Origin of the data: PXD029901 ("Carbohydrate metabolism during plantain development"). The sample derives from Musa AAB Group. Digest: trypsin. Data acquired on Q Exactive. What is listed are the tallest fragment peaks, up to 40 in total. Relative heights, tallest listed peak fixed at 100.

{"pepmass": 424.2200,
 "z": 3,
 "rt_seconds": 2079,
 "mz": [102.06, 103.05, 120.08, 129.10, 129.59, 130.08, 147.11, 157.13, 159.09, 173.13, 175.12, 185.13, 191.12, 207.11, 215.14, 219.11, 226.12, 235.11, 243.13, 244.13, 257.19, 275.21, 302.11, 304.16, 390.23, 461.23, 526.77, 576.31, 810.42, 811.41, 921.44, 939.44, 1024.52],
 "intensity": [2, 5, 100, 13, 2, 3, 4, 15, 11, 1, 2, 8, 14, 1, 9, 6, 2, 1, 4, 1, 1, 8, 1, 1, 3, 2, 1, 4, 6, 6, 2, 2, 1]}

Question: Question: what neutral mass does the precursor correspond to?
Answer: (m/z − 1.00728) × 3 = 1269.638 Da.

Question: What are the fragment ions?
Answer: 147.11 -> y(1) +K | 275.21 -> y(2) +K | 390.23 -> y(3) +D | 576.31 -> y(4) +W | 810.42 -> y(6) +SF | 939.44 -> y(7) +E | 526.77 -> y(8)²⁺ +L | 219.11 -> b(2) +FA | 129.10 -> y(1)-H2O | 257.19 -> y(2)-H2O | 129.59 -> y(2)-NH3²⁺ | 921.44 -> y(7)-H2O | 461.23 -> y(7)-H2O²⁺ | 191.12 -> a(2) | 157.13 -> internal-AL-CO | 185.13 -> internal-AL | 207.11 -> internal-SF-CO | 215.14 -> internal-LE-CO | 235.11 -> internal-SF | 243.13 -> internal-LE | 244.13 -> internal-DK | 302.11 -> internal-WD | 102.06 -> immonium E | 120.08 -> immonium F | 159.09 -> immonium W

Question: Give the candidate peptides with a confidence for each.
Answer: FALESFWDKK (99%)

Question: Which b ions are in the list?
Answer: b2.

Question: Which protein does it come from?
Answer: 5-methyltetrahydropteroyltriglutamate--homocysteine S-methyltransferase (GSMUA_53200.1, A0A804JR12, Musa acuminata), residues 19 to 28; it is shared, with other genes numbering 1.

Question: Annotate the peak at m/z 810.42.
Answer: m/z 810.42, ion y(6), the last 6 residues (SFWDKK), charge 1+.

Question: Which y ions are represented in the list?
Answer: y1, y2, y3, y4, y6, y7 and y8.